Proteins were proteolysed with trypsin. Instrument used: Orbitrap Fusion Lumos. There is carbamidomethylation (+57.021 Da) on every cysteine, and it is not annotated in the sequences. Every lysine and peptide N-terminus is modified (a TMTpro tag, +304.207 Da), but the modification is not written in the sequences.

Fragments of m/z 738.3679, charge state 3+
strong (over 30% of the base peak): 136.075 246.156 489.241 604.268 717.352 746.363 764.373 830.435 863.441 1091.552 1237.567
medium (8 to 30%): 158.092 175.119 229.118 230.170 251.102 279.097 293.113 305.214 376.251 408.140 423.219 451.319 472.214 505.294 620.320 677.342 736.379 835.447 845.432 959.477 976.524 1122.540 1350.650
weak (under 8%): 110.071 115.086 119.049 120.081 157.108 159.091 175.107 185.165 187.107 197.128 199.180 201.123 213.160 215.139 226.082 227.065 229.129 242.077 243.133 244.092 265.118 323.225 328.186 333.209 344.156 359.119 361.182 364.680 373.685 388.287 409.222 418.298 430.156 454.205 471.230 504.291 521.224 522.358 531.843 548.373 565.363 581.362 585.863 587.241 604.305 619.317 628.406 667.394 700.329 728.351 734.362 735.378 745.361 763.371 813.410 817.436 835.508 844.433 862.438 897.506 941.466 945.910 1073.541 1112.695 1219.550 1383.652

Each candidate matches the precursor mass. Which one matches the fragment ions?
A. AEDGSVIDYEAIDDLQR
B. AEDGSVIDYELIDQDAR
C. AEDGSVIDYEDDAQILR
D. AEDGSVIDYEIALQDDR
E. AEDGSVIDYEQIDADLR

Answer: B (AEDGSVIDYELIDQDAR).

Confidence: 0.99
Assignments:
| m/z | ion |
|---|---|
| 764.37 | b5 |
| 246.16 | y2 |
| 746.36 | b5-H2O |
| 863.44 | b6 |
| 136.08 | Imm-Y |
| 489.24 | y4 |
| 717.35 | y6 |
| 830.44 | y7 |
| 1091.55 | b8 |
| 604.27 | y5 |
| 1237.57 | y10 |
| 1122.54 | y9 |
| 677.34 | b4 |
| 959.48 | y8 |
| 620.32 | b3 |
| 251.10 | internal-DY-CO |
| 175.12 | y1 |
| 736.38 | a5 |
| 505.29 | b2 |
| 845.43 | b6-H2O |
| 376.25 | b1 |
| 835.45 | a6 |
| 1350.65 | y11 |
| 293.11 | internal-YE |
| 408.14 | internal-DYE |
| 305.21 | tag ion |
| 279.10 | internal-DY |
| 229.12 | internal-ID |
| 976.52 | b7 |
| 472.21 | y4-NH3 |
| 158.09 | y1-NH3 |
| 265.12 | internal-YE-CO |
| 361.18 | y3 |
| 359.12 | internal-DQD |
| 521.22 | internal-IDYE |
| 229.13 | y2-NH3 |
| 244.09 | internal-DQ |
| 941.47 | y8-H2O |
| 328.19 | internal-VID |
| 587.24 | y5-NH3 |
| 1219.55 | y10-H2O |
| 344.16 | y3-NH3 |
| 215.14 | internal-EL-CO |
| 201.12 | internal-ID-CO |
| 471.23 | y4-H2O |
| 185.17 | internal-VI-CO |
| 187.11 | internal-SV |
| 243.13 | internal-EL |
| 1073.54 | b8-H2O |
| 1383.65 | b10 |
| 700.33 | y6-NH3 |
| 813.41 | y7-NH3 |
| 157.11 | y1-H2O |
| 430.16 | internal-DQDA |
| 213.16 | internal-VI |